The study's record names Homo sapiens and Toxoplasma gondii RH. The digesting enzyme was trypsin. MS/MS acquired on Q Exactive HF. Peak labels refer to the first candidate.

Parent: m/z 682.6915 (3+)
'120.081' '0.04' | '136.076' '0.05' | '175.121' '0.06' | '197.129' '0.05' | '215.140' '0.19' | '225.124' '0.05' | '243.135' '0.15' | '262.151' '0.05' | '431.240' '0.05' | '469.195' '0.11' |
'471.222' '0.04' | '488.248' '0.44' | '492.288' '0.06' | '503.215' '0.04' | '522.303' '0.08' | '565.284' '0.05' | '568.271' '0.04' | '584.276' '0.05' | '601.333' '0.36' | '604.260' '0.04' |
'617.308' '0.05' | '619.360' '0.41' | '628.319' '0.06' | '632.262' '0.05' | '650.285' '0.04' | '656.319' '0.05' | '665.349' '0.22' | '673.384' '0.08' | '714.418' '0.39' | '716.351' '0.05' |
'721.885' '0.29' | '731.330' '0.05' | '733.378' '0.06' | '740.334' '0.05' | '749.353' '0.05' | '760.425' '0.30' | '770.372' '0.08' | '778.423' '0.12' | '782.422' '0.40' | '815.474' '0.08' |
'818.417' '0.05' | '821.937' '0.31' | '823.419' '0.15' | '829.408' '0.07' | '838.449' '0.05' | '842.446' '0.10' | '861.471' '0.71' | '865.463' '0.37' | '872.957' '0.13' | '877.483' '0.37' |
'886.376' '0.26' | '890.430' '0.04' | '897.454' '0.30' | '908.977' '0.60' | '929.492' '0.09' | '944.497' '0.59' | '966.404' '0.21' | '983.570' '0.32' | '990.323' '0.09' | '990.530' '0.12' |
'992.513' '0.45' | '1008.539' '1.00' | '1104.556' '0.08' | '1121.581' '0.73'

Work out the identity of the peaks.
y17++ = 908.977 | y18++ = 944.497 | y16++ = 865.463 | y15++ = 821.937 | y13++ = 721.885 | y12++ = 665.349 | y14++ = 778.423 | y7 = 829.408 | y1 = 175.121 | y10++ = 565.284

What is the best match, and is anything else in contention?
SAASSSLLSLGSRPLEEEGR, 99%
Looks chimeric with: ELEDYLLPESR, 2+, precursor 682.34. Ions: b2 = 243.135 | y2 = 262.151 | y4 = 488.248 | y5 = 601.333 | y6 = 714.418 | y7 = 877.483 | y8 = 992.513